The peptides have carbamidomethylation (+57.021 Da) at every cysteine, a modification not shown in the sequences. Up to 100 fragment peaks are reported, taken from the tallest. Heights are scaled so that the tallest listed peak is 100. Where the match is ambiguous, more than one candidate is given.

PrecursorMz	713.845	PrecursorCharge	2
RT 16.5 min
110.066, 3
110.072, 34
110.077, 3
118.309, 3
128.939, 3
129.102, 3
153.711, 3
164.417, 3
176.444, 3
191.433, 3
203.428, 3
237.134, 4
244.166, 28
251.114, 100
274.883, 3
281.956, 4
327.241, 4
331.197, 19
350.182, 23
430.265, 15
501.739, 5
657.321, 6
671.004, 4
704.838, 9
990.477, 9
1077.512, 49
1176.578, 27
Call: (+42.01)-AHVSSETQDVSPK [confident]
PTMs: acetylation on the N-terminus
Bond coverage: 7 of 12
Protein match: Heat shock transcription factor, Y-linked (HSFY1, Q96LI6)
Protein positions: 2-14
Species: Homo sapiens
Peak assignments:
m/z 251.11: b2
m/z 1077.51: y10
m/z 110.07: immonium H
m/z 244.17: y2
m/z 1176.58: y11
m/z 350.18: b3
m/z 331.20: y3
m/z 430.27: y4
m/z 990.48: y9
m/z 704.84: parent-H2O^2
m/z 657.32: y12^2
m/z 237.13: internal HV
m/z 129.10: y1-H2O

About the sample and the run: The sample under study is from Homo sapiens. Digest: trypsin. Fragmentation was carried out by HCD.